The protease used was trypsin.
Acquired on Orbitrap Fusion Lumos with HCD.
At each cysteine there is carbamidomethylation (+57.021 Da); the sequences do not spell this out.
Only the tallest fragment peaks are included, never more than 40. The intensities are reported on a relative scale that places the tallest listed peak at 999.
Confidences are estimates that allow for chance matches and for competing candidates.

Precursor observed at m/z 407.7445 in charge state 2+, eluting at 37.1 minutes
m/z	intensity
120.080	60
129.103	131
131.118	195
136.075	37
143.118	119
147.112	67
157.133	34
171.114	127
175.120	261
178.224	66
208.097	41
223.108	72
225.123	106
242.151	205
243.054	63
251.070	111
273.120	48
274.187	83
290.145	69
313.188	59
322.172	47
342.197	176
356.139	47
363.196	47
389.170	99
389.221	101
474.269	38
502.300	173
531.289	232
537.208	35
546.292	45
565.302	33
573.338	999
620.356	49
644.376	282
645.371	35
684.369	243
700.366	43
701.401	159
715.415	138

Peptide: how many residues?
Residue count: 7.

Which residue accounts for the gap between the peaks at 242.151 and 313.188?
The gap is 71.037, which matches alanine (A), residue mass 71.037.

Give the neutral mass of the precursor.
In daltons, 813.474, from (m/z − 1.00728) × 2.

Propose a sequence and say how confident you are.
{"LQALVDR": "very strong"}

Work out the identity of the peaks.
y1 = 175.120, b2-NH3 = 225.123, b2 = 242.151, y2-NH3 = 273.120, y2 = 290.145, b3 = 313.188, y6-H2O++ = 342.197, y4 = 502.300, y5 = 573.338, y6-NH3 = 684.369, y6 = 701.401

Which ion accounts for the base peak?
The ion at m/z 573.338 is y5, corresponding to the last 5 residues (ALVDR), charge 1+.

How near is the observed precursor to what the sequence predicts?
Error in ppm: +4.4 (calculated m/z 407.7427).

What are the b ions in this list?
b2 and b3.

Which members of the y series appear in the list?
y1, y2, y4, y5 and y6.